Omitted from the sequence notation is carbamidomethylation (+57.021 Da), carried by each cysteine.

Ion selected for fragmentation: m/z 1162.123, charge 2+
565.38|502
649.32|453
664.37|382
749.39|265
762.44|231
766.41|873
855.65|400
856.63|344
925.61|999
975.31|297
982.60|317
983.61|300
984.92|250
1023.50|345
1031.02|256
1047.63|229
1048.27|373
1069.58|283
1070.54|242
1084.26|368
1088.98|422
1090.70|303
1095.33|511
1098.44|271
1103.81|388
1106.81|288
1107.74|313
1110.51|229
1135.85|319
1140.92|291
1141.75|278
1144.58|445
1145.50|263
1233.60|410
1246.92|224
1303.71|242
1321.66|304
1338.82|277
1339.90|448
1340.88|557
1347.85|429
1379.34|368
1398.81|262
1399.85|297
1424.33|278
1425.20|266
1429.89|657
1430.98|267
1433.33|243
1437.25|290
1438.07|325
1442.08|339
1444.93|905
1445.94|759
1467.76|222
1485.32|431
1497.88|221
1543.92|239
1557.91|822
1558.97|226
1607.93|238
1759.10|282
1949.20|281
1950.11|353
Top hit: (+26)-VLINVVNFYENLLNNYKEV (probable)
Modifications: an acetaldehyde adduct on the N-terminus; Calculated monoisotopic mass: 2322.2260 Da; Protein match: Hippurate hydrolase (hipO, A0A0H3K820); Position in protein: 365-383; Organism: Staphylococcus aureus; Observed mass: 2322.231 Da
Peak identities:
565.38: b5
664.37: b6
749.39: y6-NH3
766.41: y6
925.61: b8
1103.81: b18++
1106.81: y9
1303.71: a11
1398.81: y11
1444.93: b12
1445.94: b12 13C
1557.91: b13
1558.97: b13 13C
1759.10: y14
1949.20: b16
1950.11: b16 13C

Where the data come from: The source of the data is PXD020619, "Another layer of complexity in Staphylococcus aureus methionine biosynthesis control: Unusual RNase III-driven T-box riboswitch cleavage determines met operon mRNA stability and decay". The sample was prepared from Staphylococcus aureus subsp. aureus str. Newman. Digest: trypsin. MS2 fragmentation method: CID. Fragment tolerance: 0.5 m/z.